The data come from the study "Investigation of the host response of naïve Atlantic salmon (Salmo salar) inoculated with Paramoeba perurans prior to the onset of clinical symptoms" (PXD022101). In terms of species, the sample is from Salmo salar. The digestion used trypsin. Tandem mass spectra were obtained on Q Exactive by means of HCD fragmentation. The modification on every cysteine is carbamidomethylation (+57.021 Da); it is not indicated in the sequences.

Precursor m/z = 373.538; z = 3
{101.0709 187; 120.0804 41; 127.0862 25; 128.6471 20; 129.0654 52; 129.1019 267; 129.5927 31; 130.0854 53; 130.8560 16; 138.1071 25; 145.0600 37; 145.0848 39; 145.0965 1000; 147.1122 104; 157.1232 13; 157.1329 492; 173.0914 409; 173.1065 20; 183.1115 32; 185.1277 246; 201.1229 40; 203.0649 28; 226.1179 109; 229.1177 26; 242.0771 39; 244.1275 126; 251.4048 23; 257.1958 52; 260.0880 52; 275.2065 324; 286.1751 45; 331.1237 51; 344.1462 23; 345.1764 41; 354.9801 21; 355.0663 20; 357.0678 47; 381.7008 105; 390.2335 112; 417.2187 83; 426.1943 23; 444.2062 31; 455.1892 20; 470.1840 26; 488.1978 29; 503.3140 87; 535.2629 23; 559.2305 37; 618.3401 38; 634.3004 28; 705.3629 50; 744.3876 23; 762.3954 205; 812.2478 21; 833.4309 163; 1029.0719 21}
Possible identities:
1. TALAGSDIDKK - 99%
PTMs: none; Formula: C47H83N13O18; Intensity explained: 85%; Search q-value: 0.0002; Measured neutral mass: 1117.592 Da
Ion assignments: y1 147.1122 | y2 275.2065 | y2++ 138.1071 | y3 390.2335 | y4 503.3140 | y5 618.3401 | y7 762.3954 | y7++ 381.7008 | y8 833.4309 | y8++ 417.2187 | b2 173.0914 | b3 286.1751 | y1-H2O 129.1019 | y1-NH3 130.0854 | y2-H2O 257.1958 | y2-NH3++ 129.5927 | y7-H2O 744.3876 | a2 145.0965 | int. AG-CO 101.0709 | int. AG 129.0654 | int. GS 145.0600 | int. AL-CO 157.1329 | int. AL 185.1277 | int. DI-CO 201.1229 | int. SD 203.0649 | int. DI 229.1177 | int. GSD-H2O 242.0771 | int. DK 244.1275 | int. GSD 260.0880 | int. AGSD 331.1237 | int. DID 344.1462